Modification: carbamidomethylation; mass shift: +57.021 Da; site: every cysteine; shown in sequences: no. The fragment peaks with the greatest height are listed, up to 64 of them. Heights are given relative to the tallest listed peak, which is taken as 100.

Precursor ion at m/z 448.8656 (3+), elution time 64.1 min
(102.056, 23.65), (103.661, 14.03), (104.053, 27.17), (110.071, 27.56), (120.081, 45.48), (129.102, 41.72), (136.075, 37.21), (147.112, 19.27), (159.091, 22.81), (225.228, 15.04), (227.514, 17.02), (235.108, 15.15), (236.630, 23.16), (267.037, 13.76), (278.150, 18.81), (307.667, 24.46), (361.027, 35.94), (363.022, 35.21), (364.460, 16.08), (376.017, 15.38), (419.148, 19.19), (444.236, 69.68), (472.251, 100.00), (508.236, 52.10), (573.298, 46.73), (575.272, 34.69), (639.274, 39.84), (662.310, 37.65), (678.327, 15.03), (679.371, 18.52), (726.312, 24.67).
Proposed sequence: IRSDM(+15.99)SMM(+15.99)RW (confidence 0.75); or IRSDM(+15.99)SM(+15.99)MRW (confidence 0.15)
The doubt is over which residue is modified.
From protein: Cytochrome b-c1 complex subunit 1, mitochondrial (COR1, P07256); Protein positions: 448-457; Neutral mass: 1343.575 Da
Fragment assignments for the first candidate: y(3) (508.236); y(4) (639.274); y(5) (726.312); b(4) (472.251); b(4)++ (236.630); y(3)-CH4SO (444.236); y(5)-CH4SO (662.310); M immonium (104.053); W immonium (159.091)

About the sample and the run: Taxon: Saccharomyces cerevisiae. Conditions of this sample: material: mitochondria. The proteins had been digested by trypsin. Which instrument? Orbitrap Exploris 480.